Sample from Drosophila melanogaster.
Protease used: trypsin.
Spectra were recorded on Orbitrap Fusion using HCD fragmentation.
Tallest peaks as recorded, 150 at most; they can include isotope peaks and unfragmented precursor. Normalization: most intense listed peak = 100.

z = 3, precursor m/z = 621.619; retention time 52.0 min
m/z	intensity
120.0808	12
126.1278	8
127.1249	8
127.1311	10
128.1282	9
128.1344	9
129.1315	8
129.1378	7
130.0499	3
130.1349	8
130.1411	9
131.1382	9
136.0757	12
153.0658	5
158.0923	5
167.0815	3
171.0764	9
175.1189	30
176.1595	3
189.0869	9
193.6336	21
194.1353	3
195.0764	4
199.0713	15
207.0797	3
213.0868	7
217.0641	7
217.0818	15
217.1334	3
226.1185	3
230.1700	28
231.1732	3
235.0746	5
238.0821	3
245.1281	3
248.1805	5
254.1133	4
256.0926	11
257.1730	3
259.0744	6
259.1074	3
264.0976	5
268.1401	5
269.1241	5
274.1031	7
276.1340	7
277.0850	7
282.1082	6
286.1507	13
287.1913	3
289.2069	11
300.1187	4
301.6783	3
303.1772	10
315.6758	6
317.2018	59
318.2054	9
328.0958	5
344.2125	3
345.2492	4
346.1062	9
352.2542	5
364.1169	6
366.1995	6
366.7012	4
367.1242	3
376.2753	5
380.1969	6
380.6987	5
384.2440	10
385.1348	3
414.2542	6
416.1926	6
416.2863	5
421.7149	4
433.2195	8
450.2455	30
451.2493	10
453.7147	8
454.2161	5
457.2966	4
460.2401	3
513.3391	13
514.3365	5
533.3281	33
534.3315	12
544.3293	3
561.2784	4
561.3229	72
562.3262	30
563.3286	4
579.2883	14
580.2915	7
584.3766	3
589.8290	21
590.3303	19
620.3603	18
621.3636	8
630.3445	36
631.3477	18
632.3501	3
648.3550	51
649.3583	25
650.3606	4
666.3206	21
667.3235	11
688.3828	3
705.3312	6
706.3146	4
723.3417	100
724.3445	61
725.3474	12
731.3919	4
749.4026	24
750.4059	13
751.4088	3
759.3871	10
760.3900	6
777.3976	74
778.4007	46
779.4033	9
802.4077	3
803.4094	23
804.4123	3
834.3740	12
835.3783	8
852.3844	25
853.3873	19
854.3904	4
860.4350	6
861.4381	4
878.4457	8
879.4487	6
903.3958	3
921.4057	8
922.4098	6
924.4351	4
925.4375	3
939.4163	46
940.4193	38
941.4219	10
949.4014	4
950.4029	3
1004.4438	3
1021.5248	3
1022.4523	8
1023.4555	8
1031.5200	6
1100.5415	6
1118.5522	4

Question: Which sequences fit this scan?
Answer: (tmt)-SPFSEM(ox)SEGSEFQR (0.99)

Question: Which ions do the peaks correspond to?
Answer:
| m/z | ion |
|---|---|
| 120.0808 | F immonium |
| 126.1278 | reporter |
| 127.1249 | reporter |
| 127.1311 | reporter |
| 128.1282 | reporter |
| 128.1344 | reporter |
| 129.1315 | reporter |
| 129.1378 | reporter |
| 130.1349 | reporter |
| 130.1411 | reporter |
| 131.1382 | reporter |
| 158.0923 | y1-17 |
| 175.1189 | y1 |
| 189.0869 | SE-28 internal |
| 199.0713 | SE-18 internal |
| 207.0797 | M(ox)S-28 internal |
| 217.0641 | M(ox)S-18 internal |
| 217.0818 | SE internal |
| 217.1334 | PF-28 internal |
| 230.1700 | whole tag |
| 231.1732 | whole tag 13C |
| 235.0746 | M(ox)S internal |
| 245.1281 | PF internal |
| 256.0926 | SEG-18 internal |
| 259.0744 | EM(ox)-18 internal |
| 274.1031 | SEG internal |
| 276.1340 | FQ internal |
| 277.0850 | EM(ox) internal |
| 286.1507 | y2-17 |
| 289.2069 | a1 |
| 303.1772 | y2 |
| 317.2018 | b1 |
| 318.2054 | b1 13C |
| 346.1062 | SEM(ox)-18 internal |
| 364.1169 | SEM(ox) internal |
| 414.2542 | b2 |
| 433.2195 | y3-17 |
| 450.2455 | y3 |
| 451.2493 | y3 13C |
| 533.3281 | a3 |
| 534.3315 | a3 13C |
| 561.2784 | y4-18 |
| 561.3229 | b3 |
| 562.3262 | b3 13C |
| 563.3286 | b3 13C2 |
| 579.2883 | y4 |
| 580.2915 | y4 13C |
| 620.3603 | a4 |
| 621.3636 | a4 13C |
| 630.3445 | b4-18 |
| 631.3477 | b4-18 13C |
| 632.3501 | b4-18 13C2 |
| 648.3550 | b4 |
| 649.3583 | b4 13C |
| 650.3606 | b4 13C2 |
| 666.3206 | y5 |
| 667.3235 | y5 13C |
| 705.3312 | y6-18 |
| 706.3146 | y6-17 |
| 723.3417 | y6 |
| 724.3445 | y6 13C |
| 725.3474 | y6 13C2 |
| 749.4026 | a5 |
| 750.4059 | a5 13C |
| 751.4088 | a5 13C2 |
| 759.3871 | b5-18 |
| 760.3900 | b5-18 13C |
| 777.3976 | b5 |
| 778.4007 | b5 13C |
| 779.4033 | b5 13C2 |
| 834.3740 | y7-18 |
| 835.3783 | y7-18 13C |
| 852.3844 | y7 |
| 853.3873 | y7 13C |
| 854.3904 | y7 13C2 |
| 860.4350 | b6-64 |
| 861.4381 | b6-64 13C |
| 921.4057 | y8-18 |
| 922.4098 | y8-18 13C |
| 924.4351 | b6 |
| 925.4375 | b6 13C |
| 939.4163 | y8 |
| 940.4193 | y8 13C |
| 941.4219 | y8 13C2 |
| 1022.4523 | y9-64 |
| 1023.4555 | y9-64 13C |